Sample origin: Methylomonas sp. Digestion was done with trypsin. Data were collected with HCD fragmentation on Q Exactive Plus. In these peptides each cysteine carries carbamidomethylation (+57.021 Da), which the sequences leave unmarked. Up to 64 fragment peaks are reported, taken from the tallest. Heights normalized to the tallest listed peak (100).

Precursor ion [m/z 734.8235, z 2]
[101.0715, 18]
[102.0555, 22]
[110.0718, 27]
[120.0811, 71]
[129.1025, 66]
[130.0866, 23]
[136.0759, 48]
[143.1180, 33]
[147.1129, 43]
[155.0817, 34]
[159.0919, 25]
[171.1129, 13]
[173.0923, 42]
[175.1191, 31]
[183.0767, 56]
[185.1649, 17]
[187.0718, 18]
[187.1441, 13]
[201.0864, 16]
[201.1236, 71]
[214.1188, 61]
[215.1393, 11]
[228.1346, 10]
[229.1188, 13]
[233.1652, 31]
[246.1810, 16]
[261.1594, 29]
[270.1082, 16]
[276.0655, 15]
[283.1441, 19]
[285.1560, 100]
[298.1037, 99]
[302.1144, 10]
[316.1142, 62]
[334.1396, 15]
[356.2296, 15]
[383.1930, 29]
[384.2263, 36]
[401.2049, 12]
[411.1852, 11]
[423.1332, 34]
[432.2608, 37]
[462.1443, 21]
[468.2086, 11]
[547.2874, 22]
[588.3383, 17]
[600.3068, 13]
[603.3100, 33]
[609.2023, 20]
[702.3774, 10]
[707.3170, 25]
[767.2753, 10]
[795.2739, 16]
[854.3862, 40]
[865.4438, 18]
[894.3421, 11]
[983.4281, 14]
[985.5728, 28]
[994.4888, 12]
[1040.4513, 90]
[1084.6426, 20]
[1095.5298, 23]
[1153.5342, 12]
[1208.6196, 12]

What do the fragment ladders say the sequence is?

The precursor at m/z 734.8235, charge 2+, has a neutral mass of 1467.632 Da.

The y ions, taken from the C-terminus, build up from water plus a proton (19.018):
y1 147.1129: +128.0951 = K
y2 246.1810: +99.0681 = V
y3 432.2608: +186.0798 = W
y4 547.2874: +115.0266 = D
y5 707.3170: +160.0296 = C(+57.02)
y6 854.3862: +147.0692 = F
y7 983.4281: +129.0419 = E
y8 1040.4513: +57.0232 = G
y9 1153.5342: +113.0829 = L/I
Difference between MH+ and the last y ion: 315.11 = a gap that could be E + W

In the b series, reading runs from the N-terminus and begins at a proton (1.007):
b2 201.0864: +200.0791 = a gap that could be A + E
b3 316.1142: +115.0278 = D

Sequence with mass gaps: <gap 200.0791>DLGEFCDWVK. Mass does not tell L from I, so L stands for either.

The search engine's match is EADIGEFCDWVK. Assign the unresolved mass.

The gap of 200.0791 is EA, calculated 200.080.
The peptide's calculated mass is 1467.634 Da.

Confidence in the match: near certain, 99%
Ions assigned: 298.1037 -> b3-H2O | 1040.4513 -> y8 | 120.0811 -> Imm-F | 129.1025 -> y1-H2O | 316.1142 -> b3 | 183.0767 -> b2-H2O | 147.1129 -> y1 | 173.0923 -> a2 | 854.3862 -> y6 | 432.2608 -> y3 | 423.1332 -> int(FCD) | 707.3170 -> y5 | 159.0919 -> Imm-W | 130.0866 -> y1-NH3 | 102.0555 -> a1 | 547.2874 -> y4 | 462.1443 -> int(CDW) | 246.1810 -> y2 | 201.0864 -> b2 | 334.1396 -> int(GEF) | 983.4281 -> y7 | 1153.5342 -> y9 | 468.2086 -> b5-H2O | 411.1852 -> b4-H2O